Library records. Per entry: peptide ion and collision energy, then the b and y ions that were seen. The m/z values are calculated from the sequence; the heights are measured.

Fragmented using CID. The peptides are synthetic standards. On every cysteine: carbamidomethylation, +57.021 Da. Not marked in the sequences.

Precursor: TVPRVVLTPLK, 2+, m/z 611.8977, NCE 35
```text
201.1234 <7> = b2
260.1969 <17> = y2
277.1765 <14> = b5++
286.1943 <3> = y5++
298.1761 <5> = b3
326.7107 <4> = b6++
357.2496 <70> = y3
383.2527 <8> = b7++
385.2627 <10> = y7++
454.2773 <19> = b4
458.2973 <25> = y4
463.3133 <9> = y8++
482.3029 <25> = b9++
511.8397 <98> = y9++
538.8450 <49> = b10++
553.3456 <23> = b5
561.3739 <30> = y10++
571.3813 <32> = y5
652.4141 <18> = b6
670.4498 <12> = y6
765.4981 <38> = b7
769.5182 <10> = y7
866.5458 <93> = b8
925.6193 <5> = y8
963.5986 <23> = b9
1022.6721 <38> = y9
1076.6826 <100> = b10
1121.7405 <1> = y10
```

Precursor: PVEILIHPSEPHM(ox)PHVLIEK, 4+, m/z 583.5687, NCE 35
```text
195.1234 <1> = y3++
197.1284 <8> = b2
246.8218 <1> = y6+++
276.1554 <2> = y2
279.1727 <1> = y7+++
301.1996 <1> = y5++
326.1711 <6> = b3
328.1845 <1> = y8+++
369.7291 <3> = y6++
373.8708 <1> = y9+++
389.2395 <1> = y3
401.7447 <19> = b7++
406.2217 <4> = y10+++
418.2554 <6> = y7++
439.2551 <7> = b4
449.2359 <2> = y11+++
450.2711 <2> = b8++
450.5786 <7> = b12+++
478.2466 <3> = y12+++
491.7731 <8> = y8++
493.7871 <5> = b9++
499.5904 <17> = b13+++
502.3235 <8> = y4
510.5975 <40> = y13+++
531.9413 <8> = b14+++
552.3392 <16> = b5
556.2839 <15> = y14+++
558.3084 <26> = b10++
560.3026 <16> = y9++
577.6276 <8> = b15+++
593.9785 <5> = y15+++
601.3920 <4> = y5
606.8348 <8> = b11++
608.8290 <67> = y10++
610.6504 <5> = b16+++
631.6732 <10> = y16+++
648.3451 <6> = b17+++
665.4232 <11> = b6
669.3679 <24> = y17+++
673.3503 <3> = y11++
675.3643 <5> = b12++
712.3821 <100> = y18+++
716.8663 <6> = y12++
729.0540 <15> = b19+++
738.4509 <6> = y6
745.4049 <53> = y19+++
748.8820 <11> = b13++
765.3927 <55> = y13++
797.4083 <1> = b14++
802.4822 <12> = b7
833.9221 <16> = y14++
835.5036 <17> = y7
890.4642 <3> = y15++
899.5349 <1> = b8
915.4720 <3> = b16++
947.0062 <4> = y16++
972.0140 <2> = b17++
982.5390 <4> = y8
986.5670 <1> = b9
1003.5482 <2> = y17++
1028.5560 <1> = b18++
1115.6095 <1> = b10
1119.5979 <1> = y9
1216.6506 <1> = y10
```

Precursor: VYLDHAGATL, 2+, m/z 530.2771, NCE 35
```text
233.1496 <15> = y2
263.1390 <34> = b2
285.1557 <1> = y6++
304.1867 <1> = y3
342.6692 <1> = y7++
350.1767 <1> = b6++
361.2082 <1> = y4
376.2231 <5> = b3
378.6874 <1> = b7++
399.2112 <4> = y8++
414.2060 <2> = b8++
432.2453 <3> = y5
464.7298 <30> = b9++
480.7429 <6> = y9++
491.2500 <2> = b4
569.3042 <4> = y6
628.3090 <4> = b5
684.3311 <19> = y7
699.3461 <5> = b6
756.3675 <5> = b7
797.4152 <100> = y8
827.4046 <28> = b8
928.4523 <20> = b9
960.4785 <8> = y9
```

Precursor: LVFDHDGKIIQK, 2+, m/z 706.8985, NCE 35
```text
213.1598 <7> = b2
275.1714 <8> = y2
343.7316 <1> = y6++
360.2282 <3> = b3
388.2554 <12> = y3
401.2451 <2> = y7++
456.7323 <3> = b8++
469.7745 <32> = y8++
475.2551 <10> = b4
501.3395 <9> = y4
513.2744 <5> = b9++
527.2880 <15> = y9++
569.8164 <7> = b10++
600.8222 <100> = y10++
612.3140 <15> = b5
629.4344 <7> = y5
633.8457 <17> = b11++
650.3564 <19> = y11++
686.4559 <40> = y6
727.3409 <22> = b6
784.3624 <8> = b7
801.4828 <22> = y7
912.4574 <13> = b8
938.5418 <42> = y8
1025.5415 <16> = b9
1053.5687 <11> = y9
1138.6255 <40> = b10
1200.6372 <14> = y10
1266.6841 <16> = b11
1299.7056 <1> = y11
```

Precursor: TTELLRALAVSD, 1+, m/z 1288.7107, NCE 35
```text
391.1823 <1> = y4
445.2293 <1> = b4
558.3134 <2> = b5
575.3035 <1> = y6
714.4145 <43> = b6
731.4046 <9> = y7
785.4516 <8> = b7
844.4887 <8> = y8
898.5356 <12> = b8
957.5728 <91> = y9
969.5728 <21> = b9
1068.6411 <37> = b10
1086.6154 <19> = y10
1155.6732 <100> = b11
1187.6631 <8> = y11
```

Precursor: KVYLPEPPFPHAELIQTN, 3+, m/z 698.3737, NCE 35
```text
196.1206 <1> = b3++
228.1707 <1> = b2
234.1084 <6> = y2
301.1891 <1> = b5++
362.1670 <4> = y3
391.2340 <1> = b3
414.2367 <1> = b7++
462.7631 <1> = b8++
475.2511 <1> = y4
504.3181 <5> = b4
511.7669 <1> = y9++
536.2973 <2> = b9++
584.8237 <3> = b10++
585.3011 <9> = y10++
588.3351 <1> = y5
601.3708 <1> = b5
633.8275 <3> = y11++
653.3531 <1> = b11++
682.3539 <9> = y12++
730.4134 <14> = b6
753.3930 <3> = b13++
788.4149 <1> = y7
795.4016 <3> = y14++
809.9351 <14> = b14++
827.4662 <1> = b7
866.4771 <74> = b15++
924.5189 <6> = b8
925.4738 <3> = y8
930.5063 <100> = b16++
933.4753 <1> = y16++
981.0302 <60> = b17++
1022.5266 <1> = y9
1071.5874 <2> = b9
1168.6401 <1> = b10
1169.5950 <1> = y10
1266.6477 <1> = y11
1305.6990 <1> = b11
1505.7787 <1> = b13
```

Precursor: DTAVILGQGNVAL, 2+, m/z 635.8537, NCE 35
```text
203.1390 <6> = y2
217.0819 <1> = b2
288.1190 <7> = b3
302.2074 <3> = y3
387.1874 <28> = b4
416.2504 <2> = y4
473.2718 <14> = y5
500.2715 <63> = b5
601.3304 <10> = y6
613.3555 <73> = b6
658.3519 <58> = y7
670.3770 <8> = b7
771.4359 <100> = y8
798.4356 <21> = b8
855.4570 <4> = b9
884.5200 <34> = y9
969.5000 <6> = b10
983.5884 <4> = y10
1054.6255 <1> = y11
1068.5684 <31> = b11
1139.6055 <11> = b12
1155.6732 <1> = y12
```

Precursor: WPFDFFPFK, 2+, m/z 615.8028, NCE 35
```text
284.1393 <13> = b2
294.1812 <8> = y2
343.1891 <4> = y5++
391.2340 <64> = y3
400.7025 <1> = y6++
431.2078 <10> = b3
474.2367 <13> = y7++
522.7631 <51> = y8++
538.3024 <42> = y4
546.2347 <20> = b4
685.3708 <77> = y5
693.3031 <14> = b5
800.3978 <76> = y6
840.3715 <25> = b6
937.4243 <3> = b7
947.4662 <64> = y7
1044.5189 <100> = y8
1084.4927 <18> = b8
```